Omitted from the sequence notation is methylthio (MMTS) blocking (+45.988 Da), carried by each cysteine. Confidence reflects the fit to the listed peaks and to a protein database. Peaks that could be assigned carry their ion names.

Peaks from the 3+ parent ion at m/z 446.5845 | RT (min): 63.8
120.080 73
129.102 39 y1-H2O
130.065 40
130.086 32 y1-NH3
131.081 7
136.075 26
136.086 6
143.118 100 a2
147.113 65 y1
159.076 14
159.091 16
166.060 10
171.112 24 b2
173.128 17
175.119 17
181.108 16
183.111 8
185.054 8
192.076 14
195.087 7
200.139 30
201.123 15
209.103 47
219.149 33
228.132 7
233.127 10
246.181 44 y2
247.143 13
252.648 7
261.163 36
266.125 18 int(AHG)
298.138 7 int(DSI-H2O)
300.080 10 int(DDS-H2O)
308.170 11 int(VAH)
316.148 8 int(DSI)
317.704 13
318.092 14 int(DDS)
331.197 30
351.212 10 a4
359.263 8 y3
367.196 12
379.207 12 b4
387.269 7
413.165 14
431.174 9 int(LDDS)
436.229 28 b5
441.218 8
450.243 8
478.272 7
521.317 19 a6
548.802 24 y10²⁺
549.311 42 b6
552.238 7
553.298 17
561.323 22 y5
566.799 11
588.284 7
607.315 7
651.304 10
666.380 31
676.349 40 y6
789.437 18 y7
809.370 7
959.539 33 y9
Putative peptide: AVAHGLLDDSIVK 0.99
Modifications: none; Formula: C59H100N16O19; Error: -2.5 ppm; Explained intensity: 49%; Bonds covered: 10 of 12; Observed mass: 1336.732 Da

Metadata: Species of origin: Marchantia polymorpha. enzyme=trypsin. MS instrument: Orbitrap Exploris 480 | fragmentation: HCD.